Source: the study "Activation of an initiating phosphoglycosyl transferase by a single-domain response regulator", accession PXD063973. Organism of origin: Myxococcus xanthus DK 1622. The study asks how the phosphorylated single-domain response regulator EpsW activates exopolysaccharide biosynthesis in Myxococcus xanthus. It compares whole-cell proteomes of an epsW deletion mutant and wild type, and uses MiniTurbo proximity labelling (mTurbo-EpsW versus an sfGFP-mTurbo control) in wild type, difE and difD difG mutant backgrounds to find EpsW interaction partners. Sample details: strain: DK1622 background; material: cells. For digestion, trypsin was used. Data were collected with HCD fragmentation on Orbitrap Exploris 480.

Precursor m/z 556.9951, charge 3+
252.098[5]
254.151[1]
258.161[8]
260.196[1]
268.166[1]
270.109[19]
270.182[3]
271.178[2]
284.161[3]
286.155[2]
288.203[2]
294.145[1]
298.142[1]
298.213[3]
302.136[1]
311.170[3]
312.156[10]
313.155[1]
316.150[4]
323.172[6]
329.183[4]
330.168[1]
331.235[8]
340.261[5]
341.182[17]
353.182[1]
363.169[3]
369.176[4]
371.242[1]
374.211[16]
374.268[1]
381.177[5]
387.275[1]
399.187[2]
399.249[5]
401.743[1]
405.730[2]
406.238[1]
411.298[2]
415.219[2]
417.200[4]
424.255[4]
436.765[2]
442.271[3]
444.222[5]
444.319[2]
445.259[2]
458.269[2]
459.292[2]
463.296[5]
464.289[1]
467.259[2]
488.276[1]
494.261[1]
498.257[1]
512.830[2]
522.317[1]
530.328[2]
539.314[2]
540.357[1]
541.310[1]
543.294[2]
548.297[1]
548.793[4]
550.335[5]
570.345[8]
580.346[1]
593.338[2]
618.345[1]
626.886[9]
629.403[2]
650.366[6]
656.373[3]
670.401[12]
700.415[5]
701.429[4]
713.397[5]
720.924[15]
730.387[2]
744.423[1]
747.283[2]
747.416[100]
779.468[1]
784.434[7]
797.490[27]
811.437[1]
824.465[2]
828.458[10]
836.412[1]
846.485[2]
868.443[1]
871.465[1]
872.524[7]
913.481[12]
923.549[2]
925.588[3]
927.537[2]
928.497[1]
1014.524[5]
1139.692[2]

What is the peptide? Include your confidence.
EVTSLDVKPAVAQIAK
Certainty: 0.90

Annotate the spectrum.
mz,ion
331.235,y3
459.292,y4
530.328,y5
629.403,y6
797.490,y8
399.249,y8²⁺
925.588,y9
463.296,y9²⁺
512.830,y10²⁺
1139.692,y11
570.345,y11²⁺
626.886,y12²⁺
670.401,y13²⁺
720.924,y14²⁺
330.168,b3
417.200,b4
442.271,y4-NH3
312.156,b3-H2O
399.187,b4-H2O
268.166,internal PAV
298.142,internal SLD-H2O
316.150,internal SLD
415.219,internal SLDV
467.259,internal PAVAQ
580.346,internal PAVAQI